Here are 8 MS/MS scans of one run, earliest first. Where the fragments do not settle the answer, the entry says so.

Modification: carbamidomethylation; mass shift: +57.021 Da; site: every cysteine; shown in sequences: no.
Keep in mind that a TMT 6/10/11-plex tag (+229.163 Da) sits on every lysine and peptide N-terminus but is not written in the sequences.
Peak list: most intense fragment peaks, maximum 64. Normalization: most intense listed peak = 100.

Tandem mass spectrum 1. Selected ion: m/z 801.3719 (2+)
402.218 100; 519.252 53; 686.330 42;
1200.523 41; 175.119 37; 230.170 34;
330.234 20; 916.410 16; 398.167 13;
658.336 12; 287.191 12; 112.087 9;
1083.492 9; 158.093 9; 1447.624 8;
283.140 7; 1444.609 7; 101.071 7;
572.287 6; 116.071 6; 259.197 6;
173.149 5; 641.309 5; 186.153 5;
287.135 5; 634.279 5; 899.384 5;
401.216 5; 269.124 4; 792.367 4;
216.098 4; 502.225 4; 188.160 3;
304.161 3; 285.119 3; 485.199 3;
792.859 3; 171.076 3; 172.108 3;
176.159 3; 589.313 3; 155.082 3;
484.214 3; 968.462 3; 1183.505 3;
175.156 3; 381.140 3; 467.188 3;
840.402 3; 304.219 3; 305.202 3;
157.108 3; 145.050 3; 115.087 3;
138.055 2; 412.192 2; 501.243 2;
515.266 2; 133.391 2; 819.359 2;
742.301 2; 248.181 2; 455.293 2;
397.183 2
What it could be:
1. GDP(+15.99)GNPGQDSQER (very likely)
Explained intensity: 82%; Order taken from the database: S10-Q11
Assignments: 101.071 Q immonium, 112.087 R-NH3 immonium, 155.082 int. PG, 157.108 y1-H2O, 158.093 y1-NH3, 171.076 int. P(+15.99)G, 175.119 y1, 216.098 int. SQ, 230.170 tag ion, 259.197 a1, 269.124 int. GNP, 283.140 int. PGQ, 285.119 int. P(+15.99)GN, 287.135 y2-NH3, 287.191 b1, 304.161 y2, 397.183 int. NPGQ, 398.167 int. PGQD, 402.218 b2, 485.199 int. PGQDS, 501.243 y4-H2O, 502.225 y4-NH3, 515.266 b3, 519.252 y4, 572.287 b4, 634.279 y5, 658.336 a5, 686.330 b5, 792.367 precursor-H2O++, 792.859 precursor-NH3++, 819.359 y7, 840.402 b7, 899.384 y8-NH3, 916.410 y8, 968.462 b8, 1083.492 b9, 1183.505 y11-NH3, 1200.523 y11

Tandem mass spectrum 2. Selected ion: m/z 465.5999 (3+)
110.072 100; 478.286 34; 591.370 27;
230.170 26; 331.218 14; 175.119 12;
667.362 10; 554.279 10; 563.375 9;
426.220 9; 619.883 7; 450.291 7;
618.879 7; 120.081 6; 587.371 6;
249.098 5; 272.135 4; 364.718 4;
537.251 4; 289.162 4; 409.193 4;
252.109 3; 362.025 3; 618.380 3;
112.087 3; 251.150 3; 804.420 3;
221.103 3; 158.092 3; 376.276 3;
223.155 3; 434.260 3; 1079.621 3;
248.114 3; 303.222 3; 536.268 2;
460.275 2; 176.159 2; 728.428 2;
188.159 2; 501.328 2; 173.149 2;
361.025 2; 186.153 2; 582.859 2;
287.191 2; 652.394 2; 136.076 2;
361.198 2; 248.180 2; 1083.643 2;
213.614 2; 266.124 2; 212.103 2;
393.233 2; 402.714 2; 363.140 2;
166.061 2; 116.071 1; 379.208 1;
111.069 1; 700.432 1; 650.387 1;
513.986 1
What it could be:
1. TFIHLQHNR (near certain)
Explained intensity: 80%; Order taken from the database: none
Assignments: 110.072 H immonium, 112.087 R-NH3 immonium, 120.081 F immonium, 158.092 y1-NH3, 175.119 y1, 213.614 y3++, 223.155 int. IH-CO, 230.170 tag ion, 251.150 int. IH, 252.109 int. HN, 266.124 int. QH, 272.135 y2-NH3, 289.162 y2, 303.222 a1, 331.218 b1, 364.718 b4++, 379.208 int. HLQ, 402.714 y6++, 409.193 y3-NH3, 426.220 y3, 450.291 a2, 460.275 b2-H2O, 478.286 b2, 536.268 y4-H2O, 537.251 y4-NH3, 554.279 y4, 563.375 a3, 591.370 b3, 667.362 y5, 700.432 a4, 728.428 b4, 804.420 y6

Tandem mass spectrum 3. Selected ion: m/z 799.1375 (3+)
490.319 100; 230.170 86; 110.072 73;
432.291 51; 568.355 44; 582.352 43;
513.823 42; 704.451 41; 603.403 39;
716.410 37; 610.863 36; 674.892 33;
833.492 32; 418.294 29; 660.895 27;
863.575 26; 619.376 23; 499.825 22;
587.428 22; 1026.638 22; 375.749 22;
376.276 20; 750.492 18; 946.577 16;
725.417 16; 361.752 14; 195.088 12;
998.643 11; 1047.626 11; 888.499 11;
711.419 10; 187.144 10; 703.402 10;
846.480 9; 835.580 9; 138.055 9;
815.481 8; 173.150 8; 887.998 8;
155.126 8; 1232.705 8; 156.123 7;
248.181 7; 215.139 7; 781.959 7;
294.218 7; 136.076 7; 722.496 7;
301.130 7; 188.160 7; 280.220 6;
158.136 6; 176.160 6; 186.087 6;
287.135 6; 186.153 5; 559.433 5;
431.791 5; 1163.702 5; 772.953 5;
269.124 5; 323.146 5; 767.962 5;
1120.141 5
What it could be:
1. KYLYHGQTLETLGGK (near certain)
Explained intensity: 78%; Order taken from the database: none
Assignments: 110.072 H immonium, 136.076 Y immonium, 186.087 int. GQ, 187.144 int. TL-CO, 195.088 int. HG, 215.139 int. TL, 230.170 tag ion, 269.124 int. GQT-H2O, 287.135 int. GQT, 294.218 b1++, 301.130 int. YH, 323.146 int. HGQ, 375.749 b2++, 376.276 y1, 432.291 b3++, 490.319 y3, 513.823 b4++, 559.433 a1, 582.352 b5++, 587.428 b1, 603.403 y4, 610.863 b6++, 674.892 b7++, 704.451 y5, 716.410 b8-H2O++, 722.496 a2, 725.417 b8++, 750.492 b2, 772.953 b9-H2O++, 781.959 b9++, 815.481 y6-H2O, 833.492 y6, 835.580 a3, 846.480 b10++, 863.575 b3, 887.998 b11-H2O++, 888.499 b11-H2O++ iso1, 946.577 y7, 998.643 a4, 1026.638 b4, 1047.626 y8, 1163.702 b5, 1232.705 y10

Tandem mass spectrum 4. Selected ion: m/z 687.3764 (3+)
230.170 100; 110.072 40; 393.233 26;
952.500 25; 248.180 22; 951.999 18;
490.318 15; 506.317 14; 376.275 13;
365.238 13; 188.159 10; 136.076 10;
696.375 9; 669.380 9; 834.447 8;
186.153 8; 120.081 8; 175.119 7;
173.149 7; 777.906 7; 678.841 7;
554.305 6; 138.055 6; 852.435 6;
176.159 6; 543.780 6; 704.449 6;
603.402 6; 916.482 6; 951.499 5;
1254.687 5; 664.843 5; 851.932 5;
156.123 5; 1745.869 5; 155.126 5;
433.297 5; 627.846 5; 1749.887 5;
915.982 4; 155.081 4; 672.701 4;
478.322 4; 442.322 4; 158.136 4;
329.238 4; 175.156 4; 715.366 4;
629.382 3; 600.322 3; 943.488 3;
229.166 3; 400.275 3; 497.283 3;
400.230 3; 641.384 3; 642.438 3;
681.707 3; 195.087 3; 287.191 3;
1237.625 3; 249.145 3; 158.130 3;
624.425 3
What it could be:
1. YLYHGQTLETLGGK, carrying a sodium ion in place of a proton (+21.982 Da) at an undetermined site (very likely)
Assignments: 110.072 H immonium, 136.076 Y immonium, 230.170 tag ion, 365.238 a1, 376.275 y1, 393.233 b1, 433.297 y2, 478.322 a2, 490.318 y3, 506.317 b2, 603.402 y4, 627.846 y10++, 641.384 a3, 669.380 b3, 678.841 b9++, 681.707 precursor-NH3+++, 696.375 y11++, 704.449 y5, 777.906 y12++, 834.447 y13++, 1254.687 y10

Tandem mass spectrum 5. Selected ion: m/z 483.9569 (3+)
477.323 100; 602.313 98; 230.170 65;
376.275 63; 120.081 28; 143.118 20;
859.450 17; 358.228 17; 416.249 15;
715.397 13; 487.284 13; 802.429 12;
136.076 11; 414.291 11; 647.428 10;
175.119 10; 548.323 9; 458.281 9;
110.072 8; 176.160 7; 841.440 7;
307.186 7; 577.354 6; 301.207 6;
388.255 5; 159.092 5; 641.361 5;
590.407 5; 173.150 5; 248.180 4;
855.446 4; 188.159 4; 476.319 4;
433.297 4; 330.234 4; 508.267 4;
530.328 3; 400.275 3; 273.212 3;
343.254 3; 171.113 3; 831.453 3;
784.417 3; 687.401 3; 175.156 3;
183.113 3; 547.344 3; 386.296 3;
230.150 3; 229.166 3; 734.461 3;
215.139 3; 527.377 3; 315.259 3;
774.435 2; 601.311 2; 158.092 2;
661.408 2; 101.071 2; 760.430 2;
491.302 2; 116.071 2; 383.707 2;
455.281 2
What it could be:
1. WADLSGITK at M+1 (near certain)
Explained intensity: 68%; Order taken from the database: none
Assignments: 143.118 int. GI-CO, 159.092 W immonium, 171.113 int. GI, 215.139 int. IT, 230.170 tag ion, 376.275 y1, 388.255 a1, 416.249 b1, 477.323 y2, 487.284 b2, 590.407 y3, 602.313 b3, 647.428 y4, 687.401 a4, 715.397 b4, 734.461 y5, 774.435 a5, 784.417 b5-H2O, 802.429 b5, 831.453 a6, 841.440 b6-H2O, 859.450 b6

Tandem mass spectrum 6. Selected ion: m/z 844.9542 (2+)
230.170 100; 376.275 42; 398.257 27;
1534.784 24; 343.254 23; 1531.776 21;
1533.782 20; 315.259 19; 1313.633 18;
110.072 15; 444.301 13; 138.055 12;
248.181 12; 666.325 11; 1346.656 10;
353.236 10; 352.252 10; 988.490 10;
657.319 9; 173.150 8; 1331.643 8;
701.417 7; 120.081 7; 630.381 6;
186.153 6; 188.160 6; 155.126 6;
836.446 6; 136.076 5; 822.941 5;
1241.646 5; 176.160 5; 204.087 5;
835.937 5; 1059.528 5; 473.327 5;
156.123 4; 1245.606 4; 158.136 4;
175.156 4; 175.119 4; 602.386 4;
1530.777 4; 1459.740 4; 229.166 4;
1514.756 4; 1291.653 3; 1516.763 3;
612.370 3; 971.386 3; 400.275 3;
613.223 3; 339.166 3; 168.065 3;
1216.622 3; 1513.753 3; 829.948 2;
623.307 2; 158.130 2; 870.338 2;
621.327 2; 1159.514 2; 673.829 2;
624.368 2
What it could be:
1. ITWAPFGSSDK plus a sodium ion in place of a proton (+21.982 Da), site not determined (very likely)
Assignments: 120.081 F immonium, 230.170 tag ion, 315.259 a1, 343.254 b1, 376.275 y1, 444.301 b2, 602.386 a3, 612.370 b3-H2O, 613.223 int. PFGSSD(+21.98), 623.307 y9++, 630.381 b3, 673.829 y10++, 701.417 b4, 836.446 precursor-NH3++, 988.490 y7, 1059.528 y8, 1245.606 y9, 1313.633 b10, 1346.656 y10

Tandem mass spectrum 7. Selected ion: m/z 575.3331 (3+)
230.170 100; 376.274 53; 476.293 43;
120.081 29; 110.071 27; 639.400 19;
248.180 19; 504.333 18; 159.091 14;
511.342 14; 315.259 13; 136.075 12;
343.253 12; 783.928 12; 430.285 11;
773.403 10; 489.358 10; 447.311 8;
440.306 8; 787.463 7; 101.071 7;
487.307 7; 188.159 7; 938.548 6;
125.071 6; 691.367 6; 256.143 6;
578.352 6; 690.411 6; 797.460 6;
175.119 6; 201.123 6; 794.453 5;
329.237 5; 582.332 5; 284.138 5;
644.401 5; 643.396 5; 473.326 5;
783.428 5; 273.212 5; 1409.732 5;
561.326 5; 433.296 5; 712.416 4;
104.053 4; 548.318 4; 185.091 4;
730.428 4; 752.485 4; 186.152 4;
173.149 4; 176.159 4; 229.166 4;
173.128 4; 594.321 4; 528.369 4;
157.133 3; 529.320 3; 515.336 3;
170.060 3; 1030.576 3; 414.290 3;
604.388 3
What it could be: none found

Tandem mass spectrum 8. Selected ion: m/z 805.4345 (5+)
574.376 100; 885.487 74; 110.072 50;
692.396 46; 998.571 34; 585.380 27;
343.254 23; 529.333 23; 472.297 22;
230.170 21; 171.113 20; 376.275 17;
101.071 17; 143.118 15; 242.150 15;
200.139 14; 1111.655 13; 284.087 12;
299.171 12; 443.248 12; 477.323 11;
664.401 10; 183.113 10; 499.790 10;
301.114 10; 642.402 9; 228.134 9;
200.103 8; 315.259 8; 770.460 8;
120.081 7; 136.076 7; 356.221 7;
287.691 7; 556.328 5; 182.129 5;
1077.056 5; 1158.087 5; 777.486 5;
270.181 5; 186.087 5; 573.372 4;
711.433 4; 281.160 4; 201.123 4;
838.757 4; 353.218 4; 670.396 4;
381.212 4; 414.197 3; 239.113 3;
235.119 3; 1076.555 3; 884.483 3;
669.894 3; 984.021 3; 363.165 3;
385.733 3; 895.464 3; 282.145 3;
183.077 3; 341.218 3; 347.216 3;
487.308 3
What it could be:
1. LEIGQDLIQVAVAQYADTVRPEFYFNTHPTK at M+1 (near certain)
Explained intensity: 79%; Order taken from the database: Q9-V10, A11-V12, A13-Q14, A16-T27
Assignments: 101.071 Q immonium, 110.072 H immonium, 120.081 F immonium, 136.076 Y immonium, 143.118 int. IG-CO, 171.113 int. IG, 183.113 int. TV-H2O, 186.087 int. GQ, 200.103 int. AQ, 200.139 int. QV-CO, 201.123 int. TV, 228.134 int. QV, 230.170 tag ion, 235.119 int. HP, 239.113 int. TH, 242.150 int. IQ, 270.181 int. VAV, 287.691 y3++, 299.171 int. IGQ, 301.114 int. GQD, 315.259 a1, 341.218 int. IQV, 343.254 b1, 347.216 y4-H2O++, 356.221 y4++, 363.165 int. AQY, 376.275 y1, 414.197 int. IGQD, 472.297 b2, 477.323 y2, 574.376 y3, 585.380 b3, 642.402 b4, 711.433 y4, 770.460 b5, 838.757 y19+++, 885.487 b6, 895.464 y21+++, 998.571 b7, 1076.555 y16++, 1077.056 y16++ iso1, 1111.655 b8, 1158.087 y17++

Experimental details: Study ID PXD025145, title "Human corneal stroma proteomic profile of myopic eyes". Source organism: Homo sapiens. Conditions of this sample: run type: fraction series; material: corneal stroma tissue (surgical lenticule); clinical group: myopia; tmt channels: low myopia (3 pools) and high myopia (3 pools); fraction: fraction 14. The proteins underwent trypsin digestion. Tandem mass spectra were obtained on Q Exactive by means of HCD fragmentation.